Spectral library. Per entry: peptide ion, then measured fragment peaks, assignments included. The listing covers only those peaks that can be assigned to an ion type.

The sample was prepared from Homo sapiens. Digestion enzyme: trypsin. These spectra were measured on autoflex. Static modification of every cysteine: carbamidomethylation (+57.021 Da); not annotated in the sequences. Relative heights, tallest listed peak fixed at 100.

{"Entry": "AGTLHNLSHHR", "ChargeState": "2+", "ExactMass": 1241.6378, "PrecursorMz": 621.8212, "msms": [[450.729, 20, "y7^2"], [594.303, 20, "b6"], [612.814, 20, "parent-H2O^2"], [613.308, 100, "parent-NH3^2"], [707.390, 39, "b7"], [763.387, 69, "y6"], [776.402, 20, "b8-H2O"], [794.421, 31, "b8"], [900.457, 50, "y7"]]}
Conf.: almost certain, 98%

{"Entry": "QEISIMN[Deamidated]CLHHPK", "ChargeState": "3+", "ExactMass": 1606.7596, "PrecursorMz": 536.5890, "msms": [[314.206, 19, "int. ISI"], [381.223, 20, "y3"], [413.195, 10, "y10^3"], [453.715, 24, "y7^2"], [518.279, 21, "y4"], [519.239, 13, "y8^2"], [530.588, 100, "parent-H2O^3"], [575.772, 38, "y9^2"], [605.773, 19, "b10-NH3^2"], [610.284, 28, "y10-H2O^2"], [619.292, 62, "y10^2"], [631.374, 18, "y5"], [666.823, 19, "y11-H2O^2"], [673.803, 14, "b11-H2O^2"], [799.363, 36, "b7-H2O"], [906.420, 70, "y7"], [1037.478, 18, "y8"]]}
Conf.: almost certain, 99%